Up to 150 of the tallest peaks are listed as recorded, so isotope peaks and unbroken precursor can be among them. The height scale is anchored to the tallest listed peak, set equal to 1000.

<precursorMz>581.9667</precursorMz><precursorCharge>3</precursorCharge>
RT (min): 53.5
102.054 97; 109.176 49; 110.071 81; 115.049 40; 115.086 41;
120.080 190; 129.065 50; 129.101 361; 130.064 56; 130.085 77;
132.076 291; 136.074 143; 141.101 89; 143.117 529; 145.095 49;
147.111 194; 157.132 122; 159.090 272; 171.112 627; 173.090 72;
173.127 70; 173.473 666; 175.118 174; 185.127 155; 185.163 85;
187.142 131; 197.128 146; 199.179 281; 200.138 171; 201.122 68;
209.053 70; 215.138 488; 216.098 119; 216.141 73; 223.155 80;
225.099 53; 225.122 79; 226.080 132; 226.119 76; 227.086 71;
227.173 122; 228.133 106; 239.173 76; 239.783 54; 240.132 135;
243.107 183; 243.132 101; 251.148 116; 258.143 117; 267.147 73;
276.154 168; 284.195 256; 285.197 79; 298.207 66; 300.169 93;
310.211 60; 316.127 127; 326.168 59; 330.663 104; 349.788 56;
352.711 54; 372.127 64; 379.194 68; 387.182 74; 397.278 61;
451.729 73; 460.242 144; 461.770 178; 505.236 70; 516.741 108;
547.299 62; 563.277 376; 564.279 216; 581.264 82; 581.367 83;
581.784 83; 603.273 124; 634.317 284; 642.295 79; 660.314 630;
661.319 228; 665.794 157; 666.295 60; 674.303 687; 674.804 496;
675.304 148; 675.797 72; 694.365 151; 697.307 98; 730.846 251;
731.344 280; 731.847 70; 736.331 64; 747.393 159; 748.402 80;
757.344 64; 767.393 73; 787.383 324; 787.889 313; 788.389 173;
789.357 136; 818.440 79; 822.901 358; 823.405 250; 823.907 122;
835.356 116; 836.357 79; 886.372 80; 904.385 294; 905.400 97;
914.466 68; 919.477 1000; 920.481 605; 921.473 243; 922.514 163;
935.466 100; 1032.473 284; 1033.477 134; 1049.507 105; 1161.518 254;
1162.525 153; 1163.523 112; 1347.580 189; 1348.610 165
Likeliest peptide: VALIWEKDEPGTEEK 99%
Monoisotopic mass: 1742.8727 Da
Error: +3.2 ppm
Explained intensity: 45%
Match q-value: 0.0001
Precursor neutral mass: 1742.878 Da
Residues whose order the peaks leave open: P10-E13
Explained peaks:
102.054,imm(E)
129.101,y(1)-H2O
130.085,y(1)-NH3
143.117,a(2)
147.111,y(1)
159.090,imm(W)
171.112,b(2)
258.143,y(2)-H2O
276.154,y(2)
284.195,b(3)
285.197,b(3) 13C
330.663,y(6) 2+
387.182,y(3)-H2O
397.278,b(4)
516.741,y(9) 2+
642.295,y(6)-H2O
660.314,y(6)
661.319,y(6) 13C
665.794,y(11)-NH3 2+
666.295,y(11)-NH3 2+ 13C
674.303,y(11) 2+
674.804,y(11) 2+ 13C
675.304,y(11) 2+ 13C2
730.846,y(12) 2+
731.344,y(12) 2+ 13C
731.847,y(12) 2+ 13C2
787.383,y(13) 2+
787.889,y(13) 2+ 13C
788.389,y(13) 2+ 13C2
789.357,y(7)
822.901,y(14) 2+
823.405,y(14) 2+ 13C
823.907,y(14) 2+ 13C2
886.372,y(8)-H2O
904.385,y(8)
1032.473,y(9)
1033.477,y(9) 13C
1161.518,y(10)
1162.525,y(10) 13C
1163.523,y(10) 13C2
1347.580,y(11)

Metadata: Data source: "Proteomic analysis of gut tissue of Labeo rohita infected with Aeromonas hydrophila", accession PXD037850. The material is from Labeo rohita. Sample conditions: material: intestine tissue; treatment: vehicle (PBS injection); time: 48 hours post infection. The protease used was trypsin. The spectra come from Orbitrap Fusion, and fragmentation was by HCD.